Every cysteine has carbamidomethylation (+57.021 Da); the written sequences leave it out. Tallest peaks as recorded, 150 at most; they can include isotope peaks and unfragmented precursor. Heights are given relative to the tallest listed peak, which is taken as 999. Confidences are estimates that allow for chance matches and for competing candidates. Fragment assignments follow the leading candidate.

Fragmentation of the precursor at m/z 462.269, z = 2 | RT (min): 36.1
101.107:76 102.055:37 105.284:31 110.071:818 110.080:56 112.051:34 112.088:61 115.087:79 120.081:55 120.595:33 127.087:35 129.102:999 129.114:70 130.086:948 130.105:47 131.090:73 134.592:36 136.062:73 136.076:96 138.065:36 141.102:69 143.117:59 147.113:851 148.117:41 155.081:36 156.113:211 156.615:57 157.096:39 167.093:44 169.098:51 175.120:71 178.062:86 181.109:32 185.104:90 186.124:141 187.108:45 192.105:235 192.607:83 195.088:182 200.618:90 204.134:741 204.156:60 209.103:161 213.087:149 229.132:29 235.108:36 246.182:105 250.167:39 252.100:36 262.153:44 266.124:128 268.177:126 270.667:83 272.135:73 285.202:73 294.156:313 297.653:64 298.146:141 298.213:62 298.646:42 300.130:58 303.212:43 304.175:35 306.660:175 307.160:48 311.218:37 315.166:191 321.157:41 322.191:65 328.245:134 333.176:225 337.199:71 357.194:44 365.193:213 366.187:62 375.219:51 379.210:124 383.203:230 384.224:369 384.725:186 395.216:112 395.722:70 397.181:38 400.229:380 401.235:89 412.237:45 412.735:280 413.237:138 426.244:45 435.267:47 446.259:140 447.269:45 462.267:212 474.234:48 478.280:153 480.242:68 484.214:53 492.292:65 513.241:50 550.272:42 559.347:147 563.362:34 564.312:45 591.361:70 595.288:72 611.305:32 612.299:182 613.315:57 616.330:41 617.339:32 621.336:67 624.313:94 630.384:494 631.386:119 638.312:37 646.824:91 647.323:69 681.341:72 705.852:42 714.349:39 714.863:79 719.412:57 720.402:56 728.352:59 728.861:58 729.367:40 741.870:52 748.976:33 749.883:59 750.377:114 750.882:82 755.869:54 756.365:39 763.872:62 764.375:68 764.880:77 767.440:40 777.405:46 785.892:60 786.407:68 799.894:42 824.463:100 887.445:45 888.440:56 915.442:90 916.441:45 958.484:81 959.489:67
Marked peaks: 147.113 y1, 204.134 y2, 333.176 y3, 446.259 y4, 559.347 y5, 630.384 y6, 767.440 y7, 384.224 y7^2, 824.463 y8, 412.735 y8^2, 157.096 b2, 294.156 b3, 365.193 b4, 478.280 b5, 591.361 b6, 720.402 b7, 130.086 y1-NH3, 186.124 y2-H2O, 187.108 y2-NH3, 315.166 y3-H2O, 375.219 y7-H2O^2, 129.102 a2, 337.199 a4, 563.362 a6, 462.267 prec^2, 167.093 GH-CO internal, 181.109 HA-CO internal, 195.088 GH internal, 209.103 HA internal, 266.124 GHA internal, 298.213 ALI internal, 379.210 GHAL internal, 413.237 LIEG internal, 101.107 K immonium, 102.055 E immonium, 110.071 H immonium, 130.105 a2+i, 131.090 y1-NH3+i, 148.117 y1+i, 384.725 y7^2+i, 631.386 y6+i
Possible peptides:
1) VGHALIEGK, probability 0.99
Molecular formula: C41H70N12O12
Matched intensity: 55%
Cleavages seen: 8 of 8
Species: Cupriavidus metallidurans
Observed mass: 922.523 Da
Cleavage: one end was not made by the enzyme
Residues whose order the peaks leave open: none

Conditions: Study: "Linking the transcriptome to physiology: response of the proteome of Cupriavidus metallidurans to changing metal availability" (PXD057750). Source organism: Cupriavidus metallidurans CH34. Sample details: medium: Tris-buffered mineral salt medium with sodium gluconate. enzyme=trypsin. Mass spectrometer: Orbitrap Exploris 480. Fragmentation method: HCD.